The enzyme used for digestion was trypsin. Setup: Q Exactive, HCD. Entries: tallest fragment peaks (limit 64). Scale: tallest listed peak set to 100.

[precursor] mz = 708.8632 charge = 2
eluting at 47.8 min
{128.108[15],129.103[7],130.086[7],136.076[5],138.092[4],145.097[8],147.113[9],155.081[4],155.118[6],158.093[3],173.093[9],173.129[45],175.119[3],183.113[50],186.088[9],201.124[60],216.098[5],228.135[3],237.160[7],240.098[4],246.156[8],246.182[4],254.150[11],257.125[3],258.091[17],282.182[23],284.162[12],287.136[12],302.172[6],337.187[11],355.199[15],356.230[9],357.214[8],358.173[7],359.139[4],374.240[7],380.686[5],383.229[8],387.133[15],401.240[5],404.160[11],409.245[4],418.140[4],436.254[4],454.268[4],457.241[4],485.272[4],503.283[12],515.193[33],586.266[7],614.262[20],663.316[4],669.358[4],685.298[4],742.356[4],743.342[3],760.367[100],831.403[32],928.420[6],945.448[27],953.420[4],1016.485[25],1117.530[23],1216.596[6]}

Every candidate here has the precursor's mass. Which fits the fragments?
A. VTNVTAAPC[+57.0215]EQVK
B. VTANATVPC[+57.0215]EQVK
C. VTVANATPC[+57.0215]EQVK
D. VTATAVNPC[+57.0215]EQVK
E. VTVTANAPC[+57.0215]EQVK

E - VTVTANAPC[+57.0215]EQVK.

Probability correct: 0.99
Peak assignments:
- y1-H2O, 129.103
- y1-NH3, 130.086
- int. TA-CO, 145.097
- y1, 147.113
- int. TA-H2O, 155.081
- int. AN-CO, 158.093
- int. TA, 173.093
- a2, 173.129
- b2-H2O, 183.113
- int. AN, 186.088
- b2, 201.124
- int. QV, 228.135
- y2, 246.182
- int. ANA, 257.125
- int. PC[+57.0215], 258.091
- b3-H2O, 282.182
- int. TVT-H2O, 284.162
- int. TAN, 287.136
- int. TVT, 302.172
- y3-H2O, 356.230
- y3-NH3, 357.214
- int. TANA, 358.173
- y3, 374.240
- y6 2+, 380.686
- b4-H2O, 383.229
- int. PC[+57.0215]E, 387.133
- b4, 401.240
- int. C[+57.0215]EQ, 418.140
- b5-H2O, 454.268
- y4-H2O, 485.272
- y4, 503.283
- int. PC[+57.0215]EQ, 515.193
- int. PC[+57.0215]EQV, 614.262
- y5, 663.316
- y6-H2O, 742.356
- y6-NH3, 743.342
- y6, 760.367
- y7, 831.403
- y8-NH3, 928.420
- y8, 945.448
- y9, 1016.485
- y10, 1117.530
- y11, 1216.596